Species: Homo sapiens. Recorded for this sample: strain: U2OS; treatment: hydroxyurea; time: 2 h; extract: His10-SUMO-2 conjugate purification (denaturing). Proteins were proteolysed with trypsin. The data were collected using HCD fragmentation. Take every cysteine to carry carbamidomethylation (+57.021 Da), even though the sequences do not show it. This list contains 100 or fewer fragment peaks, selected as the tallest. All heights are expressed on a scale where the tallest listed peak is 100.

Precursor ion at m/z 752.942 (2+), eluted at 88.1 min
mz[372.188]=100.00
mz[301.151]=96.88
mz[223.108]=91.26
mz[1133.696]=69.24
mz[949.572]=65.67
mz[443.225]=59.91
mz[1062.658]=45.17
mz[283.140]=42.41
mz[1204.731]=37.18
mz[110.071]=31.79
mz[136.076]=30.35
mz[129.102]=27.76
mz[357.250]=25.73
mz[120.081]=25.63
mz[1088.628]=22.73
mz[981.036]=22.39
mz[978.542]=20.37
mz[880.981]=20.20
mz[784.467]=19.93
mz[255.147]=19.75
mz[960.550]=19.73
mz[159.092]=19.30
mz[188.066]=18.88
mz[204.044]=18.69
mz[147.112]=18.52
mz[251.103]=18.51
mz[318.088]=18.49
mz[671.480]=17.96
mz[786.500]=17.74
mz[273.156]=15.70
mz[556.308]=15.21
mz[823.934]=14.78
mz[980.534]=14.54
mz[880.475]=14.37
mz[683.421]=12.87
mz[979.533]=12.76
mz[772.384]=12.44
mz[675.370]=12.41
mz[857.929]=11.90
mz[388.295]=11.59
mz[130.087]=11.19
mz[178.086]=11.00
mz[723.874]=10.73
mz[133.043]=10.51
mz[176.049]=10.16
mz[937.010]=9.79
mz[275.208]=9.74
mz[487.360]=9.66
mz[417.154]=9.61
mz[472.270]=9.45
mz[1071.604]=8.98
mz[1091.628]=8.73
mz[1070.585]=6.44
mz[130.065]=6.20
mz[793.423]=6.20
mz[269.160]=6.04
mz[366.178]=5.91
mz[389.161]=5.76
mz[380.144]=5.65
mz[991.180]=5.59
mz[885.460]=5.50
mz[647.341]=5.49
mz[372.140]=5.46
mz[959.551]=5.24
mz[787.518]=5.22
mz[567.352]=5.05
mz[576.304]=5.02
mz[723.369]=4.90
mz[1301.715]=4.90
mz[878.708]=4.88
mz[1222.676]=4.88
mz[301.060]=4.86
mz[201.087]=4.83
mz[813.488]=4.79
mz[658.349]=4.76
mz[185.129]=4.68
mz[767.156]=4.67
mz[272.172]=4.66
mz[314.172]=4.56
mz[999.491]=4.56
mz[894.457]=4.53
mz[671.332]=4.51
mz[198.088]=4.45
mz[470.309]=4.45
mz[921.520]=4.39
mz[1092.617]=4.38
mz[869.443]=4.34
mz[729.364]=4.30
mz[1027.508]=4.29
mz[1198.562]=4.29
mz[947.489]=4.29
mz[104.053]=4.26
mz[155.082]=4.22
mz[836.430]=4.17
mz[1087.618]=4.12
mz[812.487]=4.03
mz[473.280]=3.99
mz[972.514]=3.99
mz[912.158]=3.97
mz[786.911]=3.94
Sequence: [Carbamyl]-GSLAALYDLAVLKK - firm
Mods: carbamylation on the N-terminus
Elemental formula: C69H117N17O20
Monoisotopic mass: 1503.8661 Da
Matched intensity: 48%
Bond coverage: 12 of 13
Source protein: Nuclear factor related to kappa-B-binding protein (NFRKB, Q6P4R8)
Position in protein: 297-310
Annotation: 147.112: y1, 275.208: y2, 388.295: y3, 487.360: y4, 671.480: y6, 786.500: y7, 949.572: y8, 1062.658: y9, 1133.696: y10, 567.352: y10^2, 1204.731: y11, 188.066: b2, 301.151: b3, 372.188: b4, 443.225: b5, 556.308: b6, 947.489: b9, 129.102: y1-H2O, 130.087: y1-NH3, 283.140: b3-H2O, 273.156: a3, 185.129: LA internal, 136.076: Y immonium